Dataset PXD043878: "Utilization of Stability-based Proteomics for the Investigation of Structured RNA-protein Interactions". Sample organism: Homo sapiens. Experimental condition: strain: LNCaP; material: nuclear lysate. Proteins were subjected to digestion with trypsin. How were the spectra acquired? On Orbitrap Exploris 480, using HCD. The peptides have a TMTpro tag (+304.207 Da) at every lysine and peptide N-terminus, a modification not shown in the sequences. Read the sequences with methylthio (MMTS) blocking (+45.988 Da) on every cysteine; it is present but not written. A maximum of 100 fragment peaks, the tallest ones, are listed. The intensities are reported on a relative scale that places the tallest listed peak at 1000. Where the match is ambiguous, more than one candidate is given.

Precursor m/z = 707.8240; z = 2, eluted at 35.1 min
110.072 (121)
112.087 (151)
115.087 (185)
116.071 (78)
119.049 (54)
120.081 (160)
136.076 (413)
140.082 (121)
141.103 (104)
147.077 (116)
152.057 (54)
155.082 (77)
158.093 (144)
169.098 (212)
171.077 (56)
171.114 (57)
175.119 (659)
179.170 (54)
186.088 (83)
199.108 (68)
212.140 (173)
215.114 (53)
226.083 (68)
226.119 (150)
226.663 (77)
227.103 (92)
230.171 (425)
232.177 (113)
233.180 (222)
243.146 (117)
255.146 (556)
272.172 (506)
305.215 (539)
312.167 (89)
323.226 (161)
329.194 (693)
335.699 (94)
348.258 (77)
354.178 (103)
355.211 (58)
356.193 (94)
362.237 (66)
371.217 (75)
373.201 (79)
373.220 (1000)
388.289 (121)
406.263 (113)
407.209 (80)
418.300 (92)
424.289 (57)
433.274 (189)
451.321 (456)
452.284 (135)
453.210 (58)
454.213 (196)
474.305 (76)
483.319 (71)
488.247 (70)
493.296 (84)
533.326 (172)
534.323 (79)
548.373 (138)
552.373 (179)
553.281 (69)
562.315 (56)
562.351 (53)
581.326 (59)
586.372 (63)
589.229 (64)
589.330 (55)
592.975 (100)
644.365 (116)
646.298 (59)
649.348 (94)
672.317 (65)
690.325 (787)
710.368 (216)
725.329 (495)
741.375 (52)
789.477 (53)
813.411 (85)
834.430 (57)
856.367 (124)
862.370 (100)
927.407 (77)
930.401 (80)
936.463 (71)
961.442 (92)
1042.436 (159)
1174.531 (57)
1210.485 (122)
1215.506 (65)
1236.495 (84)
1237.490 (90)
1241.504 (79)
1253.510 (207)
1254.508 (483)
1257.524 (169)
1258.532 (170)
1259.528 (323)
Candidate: CVGDMADTPR (99%)
Modified residues: only the fixed ones | Chemical formula: C50[13C]7H96N14[15N]2O19S3 | Monoisotopic mass: 1413.6375 Da | Mass error: -2.9 ppm | Share of listed intensity explained: 37% | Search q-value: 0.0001 | From protein: Septin-9 (SEPTIN9, Q9UHD8) | Observed mass: 1413.633 Da | Specificity: one end was not made by the enzyme | Residues whose order the peaks leave open: G3-D4
Fragment annotation: 175.119 = y(1); 272.172 = y(2); 373.220 = y(3); 488.247 = y(4); 690.325 = y(6); 862.370 = y(8); 961.442 = y(9); 454.213 = b(1); 553.281 = b(2); 725.329 = b(4); 856.367 = b(5); 927.407 = b(6); 1042.436 = b(7); 158.093 = y(1)-NH3; 255.146 = y(2)-NH3; 355.211 = y(3)-H2O; 356.193 = y(3)-NH3; 672.317 = y(6)-H2O; 112.087 = R-NH3 immonium; 305.215 = intact tag